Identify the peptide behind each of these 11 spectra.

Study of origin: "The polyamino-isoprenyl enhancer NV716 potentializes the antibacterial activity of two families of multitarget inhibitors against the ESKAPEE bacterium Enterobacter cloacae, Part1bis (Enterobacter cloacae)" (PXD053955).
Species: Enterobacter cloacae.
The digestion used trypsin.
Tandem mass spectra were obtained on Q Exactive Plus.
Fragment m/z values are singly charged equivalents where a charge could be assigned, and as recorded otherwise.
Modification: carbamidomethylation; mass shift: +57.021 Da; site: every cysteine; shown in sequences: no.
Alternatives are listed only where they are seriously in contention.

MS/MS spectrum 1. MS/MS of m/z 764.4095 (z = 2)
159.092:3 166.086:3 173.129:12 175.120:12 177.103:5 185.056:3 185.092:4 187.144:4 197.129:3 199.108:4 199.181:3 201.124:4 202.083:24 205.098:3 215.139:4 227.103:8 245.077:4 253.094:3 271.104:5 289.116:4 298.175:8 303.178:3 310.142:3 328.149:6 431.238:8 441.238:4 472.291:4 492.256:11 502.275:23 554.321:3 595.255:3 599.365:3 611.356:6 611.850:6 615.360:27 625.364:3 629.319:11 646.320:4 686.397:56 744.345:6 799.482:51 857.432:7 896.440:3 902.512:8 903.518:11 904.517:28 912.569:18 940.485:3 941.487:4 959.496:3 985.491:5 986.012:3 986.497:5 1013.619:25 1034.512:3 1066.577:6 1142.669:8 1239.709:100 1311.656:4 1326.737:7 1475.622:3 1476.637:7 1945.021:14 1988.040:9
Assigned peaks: 175.120 y1, 303.178 y2, 431.238 y3, 502.275 y4, 615.360 y5, 686.397 y6, 799.482 y7, 912.569 y8, 1013.619 y9, 1239.709 y11, 1326.737 y12, 202.083 b2, 289.116 b3, 611.356 y11-H2O²⁺, 611.850 y11-NH3²⁺, 185.056 b2-NH3, 271.104 b3-H2O, 896.440 b9-NH3, 185.092 int(SP), 187.144 int(TL-CO), 197.129 int(TL-H2O), 199.108 int(PE-CO), 215.139 int(TL), 227.103 int(PE), 441.238 int(PETL), 554.321 int(PETLL)
Suggested sequence: NSSPETLLALAQQR - very strong
PTMs: none
Precursor error: -0.5 ppm
Matched intensity: 64%
Organism: Enterobacter cloacae

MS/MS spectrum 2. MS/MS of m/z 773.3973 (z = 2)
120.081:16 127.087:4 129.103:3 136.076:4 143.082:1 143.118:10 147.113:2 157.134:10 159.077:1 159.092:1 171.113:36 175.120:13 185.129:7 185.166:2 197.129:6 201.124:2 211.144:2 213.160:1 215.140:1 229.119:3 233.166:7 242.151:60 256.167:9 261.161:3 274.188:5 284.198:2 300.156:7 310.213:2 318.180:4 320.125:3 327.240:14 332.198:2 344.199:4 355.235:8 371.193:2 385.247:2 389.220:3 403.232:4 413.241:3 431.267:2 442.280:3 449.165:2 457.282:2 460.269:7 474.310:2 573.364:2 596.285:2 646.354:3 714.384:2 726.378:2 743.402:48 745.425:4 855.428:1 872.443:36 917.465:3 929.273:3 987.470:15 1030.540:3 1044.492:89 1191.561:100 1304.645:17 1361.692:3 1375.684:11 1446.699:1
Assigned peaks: 175.120 y1, 274.188 y2, 460.269 y3, 646.354 y4, 743.402 y5, 872.443 y6, 987.470 y7, 1044.492 y8, 1191.561 y9, 596.285 y9²⁺, 1304.645 y10, 1375.684 y11, 171.113 b2, 242.151 b3, 355.235 b4, 726.378 y5-NH3, 143.118 a2, 327.240 a4, 143.082 int(AA), 157.134 int(AL-CO), 185.129 int(AL), 233.166 int(LF-CO), 256.167 int(AAL), 261.161 int(LF), 318.180 int(LFG), 320.125 int(FGD), 332.198 int(ALF), 389.220 int(ALFG), 449.165 int(FGDE), 120.081 F immonium, 159.092 W immonium
Suggested sequence: VAALFGDEPWWVR - very strong
PTMs: none
Precursor error: +1.6 ppm
Matched intensity: 86%

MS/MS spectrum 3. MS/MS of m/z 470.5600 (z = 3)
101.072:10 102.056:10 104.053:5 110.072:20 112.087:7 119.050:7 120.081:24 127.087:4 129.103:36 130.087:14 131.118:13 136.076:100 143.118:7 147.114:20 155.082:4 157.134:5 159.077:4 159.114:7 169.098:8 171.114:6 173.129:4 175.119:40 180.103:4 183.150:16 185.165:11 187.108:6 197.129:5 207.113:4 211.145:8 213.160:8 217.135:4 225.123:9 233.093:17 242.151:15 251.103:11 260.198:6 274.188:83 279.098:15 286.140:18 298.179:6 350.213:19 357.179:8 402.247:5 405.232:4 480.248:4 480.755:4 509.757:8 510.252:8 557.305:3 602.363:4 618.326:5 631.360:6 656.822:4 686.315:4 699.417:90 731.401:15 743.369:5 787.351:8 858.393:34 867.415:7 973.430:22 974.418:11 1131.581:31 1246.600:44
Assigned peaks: 175.119 y1, 274.188 y2, 480.248 y8²⁺, 1131.581 y10, 1246.600 y11, 279.098 b2, 251.103 a2, 102.056 E immonium, 112.087 R-NH3 immonium, 136.076 Y immonium
Suggested sequence: YDATGERLDDVR - strong
PTMs: none
Precursor error: -0.1 ppm
Matched intensity: 36%

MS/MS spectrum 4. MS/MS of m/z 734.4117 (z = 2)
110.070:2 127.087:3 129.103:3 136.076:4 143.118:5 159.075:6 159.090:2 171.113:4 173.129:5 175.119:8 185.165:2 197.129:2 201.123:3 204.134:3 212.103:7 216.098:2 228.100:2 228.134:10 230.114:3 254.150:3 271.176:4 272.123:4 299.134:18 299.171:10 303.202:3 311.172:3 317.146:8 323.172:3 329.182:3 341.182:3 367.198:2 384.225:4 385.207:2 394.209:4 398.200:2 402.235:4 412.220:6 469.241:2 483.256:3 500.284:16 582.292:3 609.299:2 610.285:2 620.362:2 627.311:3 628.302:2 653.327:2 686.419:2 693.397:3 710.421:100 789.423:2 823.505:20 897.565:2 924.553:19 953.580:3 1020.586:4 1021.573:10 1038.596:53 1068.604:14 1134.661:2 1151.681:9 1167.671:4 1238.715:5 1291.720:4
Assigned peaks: 175.119 y1, 500.284 y4, 710.421 y6, 823.505 y7, 924.553 y8, 1038.596 y9, 1151.681 y10, 1238.715 y11, 159.075 b2, 230.114 b3, 317.146 b4, 483.256 y4-NH3, 693.397 y6-NH3, 1020.586 y9-H2O, 1021.573 y9-NH3, 1134.661 y10-NH3, 212.103 b3-H2O, 299.134 b4-H2O, 412.220 b5-H2O, 627.311 b7-H2O, 173.129 int(SI-CO), 197.129 int(PV), 201.123 int(SI), 216.098 int(NT), 228.134 int(IN), 311.172 int(INT-H2O), 329.182 int(INT)
Suggested sequence: ASASINTLPLPVER - very strong
PTMs: none
Precursor error: -0.3 ppm
Matched intensity: 73%

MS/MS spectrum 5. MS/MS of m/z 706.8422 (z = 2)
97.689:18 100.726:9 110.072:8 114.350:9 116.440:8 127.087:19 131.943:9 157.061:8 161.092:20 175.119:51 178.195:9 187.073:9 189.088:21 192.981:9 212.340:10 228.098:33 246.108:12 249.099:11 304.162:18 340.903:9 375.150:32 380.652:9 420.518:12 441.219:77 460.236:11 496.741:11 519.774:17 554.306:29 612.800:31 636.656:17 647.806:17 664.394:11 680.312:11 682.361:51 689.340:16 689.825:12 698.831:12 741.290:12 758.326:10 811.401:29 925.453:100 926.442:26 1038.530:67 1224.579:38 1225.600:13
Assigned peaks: 175.119 y1, 304.162 y2, 441.219 y3, 554.306 y4, 682.361 y5, 811.401 y6, 925.453 y7, 1038.530 y8, 519.774 y8²⁺, 1224.579 y10, 612.800 y10²⁺, 189.088 b2, 246.108 b3, 375.150 b4, 647.806 y11-NH3²⁺, 228.098 b3-H2O, 161.092 a2, 187.073 int(GE), 110.072 H immonium
Suggested sequence: TSGELNEQLHER - very strong
PTMs: none
Precursor error: +0.5 ppm
Matched intensity: 68%

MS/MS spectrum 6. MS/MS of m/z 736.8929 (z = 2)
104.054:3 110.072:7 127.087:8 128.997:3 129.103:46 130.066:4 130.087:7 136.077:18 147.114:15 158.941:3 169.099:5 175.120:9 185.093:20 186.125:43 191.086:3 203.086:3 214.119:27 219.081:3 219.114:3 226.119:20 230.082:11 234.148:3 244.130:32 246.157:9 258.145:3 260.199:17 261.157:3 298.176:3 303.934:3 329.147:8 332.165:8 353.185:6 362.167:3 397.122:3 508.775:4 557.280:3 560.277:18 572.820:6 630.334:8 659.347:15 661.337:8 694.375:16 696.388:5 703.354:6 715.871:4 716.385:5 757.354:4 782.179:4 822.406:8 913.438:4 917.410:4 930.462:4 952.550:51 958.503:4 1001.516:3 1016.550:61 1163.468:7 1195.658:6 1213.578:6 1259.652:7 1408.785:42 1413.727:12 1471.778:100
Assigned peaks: 147.114 y1, 260.199 y2, 1016.550 y9, 508.775 y9²⁺, 572.820 y10²⁺, 1259.652 y11, 630.334 y11²⁺, 214.119 b2, 329.147 b3, 1213.578 b11, 129.103 y1-H2O, 130.087 y1-NH3, 952.550 y9-CH4SO, 186.125 a2, 332.165 int(M[Oxidation]LA), 104.054 M immonium
Suggested sequence: NVDKPAQM[Oxidation]LAELK - strong
PTMs: oxidation on M8
Precursor error: +0.5 ppm
Matched intensity: 40%
Organism: Enterobacter cloacae

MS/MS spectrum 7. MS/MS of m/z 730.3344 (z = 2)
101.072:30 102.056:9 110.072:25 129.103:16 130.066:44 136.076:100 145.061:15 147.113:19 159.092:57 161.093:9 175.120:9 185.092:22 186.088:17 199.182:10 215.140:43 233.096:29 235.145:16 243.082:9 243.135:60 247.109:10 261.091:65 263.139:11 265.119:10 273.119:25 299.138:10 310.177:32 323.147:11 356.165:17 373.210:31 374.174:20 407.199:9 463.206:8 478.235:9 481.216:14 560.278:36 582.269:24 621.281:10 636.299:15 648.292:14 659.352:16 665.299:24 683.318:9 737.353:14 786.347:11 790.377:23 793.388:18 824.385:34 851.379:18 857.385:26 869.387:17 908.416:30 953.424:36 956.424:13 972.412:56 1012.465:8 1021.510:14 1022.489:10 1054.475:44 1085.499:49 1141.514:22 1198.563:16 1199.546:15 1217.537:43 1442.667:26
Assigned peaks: 147.113 y1, 407.199 y3, 478.235 y4, 737.353 y7, 824.385 y8, 953.424 y9, 1054.475 y10, 1217.537 y11, 243.135 b2, 129.103 y1-H2O, 215.140 a2, 102.056 E immonium, 136.076 Y immonium
Suggested sequence: IEYTESTSAAMEK - very strong
PTMs: none
Precursor error: -0.4 ppm
Matched intensity: 29%

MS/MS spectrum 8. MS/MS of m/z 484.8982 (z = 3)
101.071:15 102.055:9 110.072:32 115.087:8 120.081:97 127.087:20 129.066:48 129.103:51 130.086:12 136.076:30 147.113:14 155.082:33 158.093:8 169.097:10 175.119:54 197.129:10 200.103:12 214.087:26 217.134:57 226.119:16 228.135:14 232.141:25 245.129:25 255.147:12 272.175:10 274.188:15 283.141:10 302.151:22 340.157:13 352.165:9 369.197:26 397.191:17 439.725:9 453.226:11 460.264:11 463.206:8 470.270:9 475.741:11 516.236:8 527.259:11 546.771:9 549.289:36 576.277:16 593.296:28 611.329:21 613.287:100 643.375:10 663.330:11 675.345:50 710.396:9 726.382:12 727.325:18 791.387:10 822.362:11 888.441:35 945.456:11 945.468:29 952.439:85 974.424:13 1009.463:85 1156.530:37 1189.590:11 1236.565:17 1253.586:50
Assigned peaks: 175.119 y1, 232.141 y2, 369.197 y3, 516.236 y4, 613.287 y5, 727.325 y6, 952.439 y9, 1009.463 y10, 1156.530 y11, 1253.586 y12, 129.066 b2, 200.103 b3, 158.093 y1-NH3, 549.289 y5-CH4SO, 663.330 y6-CH4SO, 791.387 y8-CH4SO, 888.441 y9-CH4SO, 945.468 y10-CH4SO, 1189.590 y12-CH4SO, 1236.565 y12-NH3, 101.071 a2, 127.087 int(GP-CO), 155.082 int(GP), 169.097 int(AP), 217.134 int(PF-CO), 226.119 int(GAP), 245.129 int(PF), 283.141 int(ANP), 302.151 int(PFG), 527.259 int(PFGPGA), 110.072 H immonium, 120.081 F immonium
Suggested sequence: AGAPFGPGANPM[Oxidation]HGR - very strong
PTMs: oxidation on M12
Precursor error: -0.0 ppm
Matched intensity: 68%

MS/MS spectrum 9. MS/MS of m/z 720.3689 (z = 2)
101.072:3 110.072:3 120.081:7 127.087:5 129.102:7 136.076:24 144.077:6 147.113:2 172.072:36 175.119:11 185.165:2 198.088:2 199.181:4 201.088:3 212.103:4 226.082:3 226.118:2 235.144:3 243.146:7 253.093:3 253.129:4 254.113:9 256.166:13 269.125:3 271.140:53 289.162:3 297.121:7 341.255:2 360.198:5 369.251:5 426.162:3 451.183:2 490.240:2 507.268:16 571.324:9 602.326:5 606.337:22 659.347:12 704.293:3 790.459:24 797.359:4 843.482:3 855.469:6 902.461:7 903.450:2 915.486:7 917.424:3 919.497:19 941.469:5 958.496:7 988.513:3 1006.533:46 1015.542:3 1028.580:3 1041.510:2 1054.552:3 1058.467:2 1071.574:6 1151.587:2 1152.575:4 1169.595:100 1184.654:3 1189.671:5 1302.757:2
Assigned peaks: 175.119 y1, 289.162 y2, 360.198 y3, 507.268 y4, 606.337 y5, 790.459 y7, 919.497 y8, 1006.533 y9, 1169.595 y10, 172.072 b2, 271.140 b3, 490.240 y4-NH3, 988.513 y9-H2O, 1152.575 y10-NH3, 253.129 b3-H2O, 254.113 b3-NH3, 704.293 b7-NH3, 144.077 a2, 243.146 a3, 201.088 int(EA), 451.183 int(YSEA), 120.081 F immonium, 136.076 Y immonium
Suggested sequence: NGVYSEAIVFANR - very strong
PTMs: none
Precursor error: +1.9 ppm
Matched intensity: 70%
Organism: Enterobacter cloacae

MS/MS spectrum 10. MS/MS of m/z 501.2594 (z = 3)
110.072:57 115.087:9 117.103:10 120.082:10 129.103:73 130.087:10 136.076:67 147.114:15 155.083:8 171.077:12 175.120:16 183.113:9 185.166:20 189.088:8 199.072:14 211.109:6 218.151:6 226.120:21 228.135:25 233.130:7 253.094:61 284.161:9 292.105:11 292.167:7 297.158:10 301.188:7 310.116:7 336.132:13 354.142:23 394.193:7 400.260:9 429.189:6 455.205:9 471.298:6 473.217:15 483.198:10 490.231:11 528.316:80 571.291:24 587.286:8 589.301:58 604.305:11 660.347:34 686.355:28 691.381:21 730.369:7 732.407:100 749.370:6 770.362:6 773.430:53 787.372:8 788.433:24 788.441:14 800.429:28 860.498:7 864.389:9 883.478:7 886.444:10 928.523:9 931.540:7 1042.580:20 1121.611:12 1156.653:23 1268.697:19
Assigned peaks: 175.120 y1, 732.407 y6, 860.498 y7, 931.540 y8, 1156.653 y10, 1042.580 y9-NH3, 199.072 b2-H2O, 189.088 a2, 297.158 int(PQA), 136.076 Y immonium
Suggested sequence: ESEPQAKPPTVYR - strong
PTMs: none
Precursor error: -0.6 ppm
Matched intensity: 22%

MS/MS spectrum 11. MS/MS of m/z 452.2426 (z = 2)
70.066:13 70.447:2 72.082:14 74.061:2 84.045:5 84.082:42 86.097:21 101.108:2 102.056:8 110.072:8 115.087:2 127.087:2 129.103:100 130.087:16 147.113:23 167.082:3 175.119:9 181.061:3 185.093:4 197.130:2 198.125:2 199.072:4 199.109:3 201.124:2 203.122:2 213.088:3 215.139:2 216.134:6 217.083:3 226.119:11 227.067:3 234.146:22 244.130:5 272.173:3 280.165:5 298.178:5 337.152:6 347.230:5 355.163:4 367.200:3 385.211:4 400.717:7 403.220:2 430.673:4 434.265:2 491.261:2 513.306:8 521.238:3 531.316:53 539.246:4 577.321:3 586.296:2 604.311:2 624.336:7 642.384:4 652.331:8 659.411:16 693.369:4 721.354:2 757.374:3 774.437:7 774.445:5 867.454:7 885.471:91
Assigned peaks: 147.113 y1, 234.146 y2, 347.230 y3, 434.265 y4, 531.316 y5, 659.411 y6, 774.437 y7, 757.374 b7, 129.103 y1-H2O, 130.087 y1-NH3, 216.134 y2-H2O, 513.306 y5-H2O, 642.384 y6-NH3, 227.067 b2-H2O, 355.163 b3-H2O, 539.246 b5-H2O, 652.331 b6-H2O, 102.056 a1, 217.083 a2, 280.165 int(PSL-H2O), 298.178 int(PSL), 385.211 int(PSLS), 70.066 P immonium, 84.045 E-H2O immonium, 84.082 K-NH3 immonium, 86.097 L/I immonium, 101.108 K immonium
Suggested sequence: EDKPSLSK - very strong
PTMs: none
Precursor error: -0.3 ppm
Matched intensity: 62%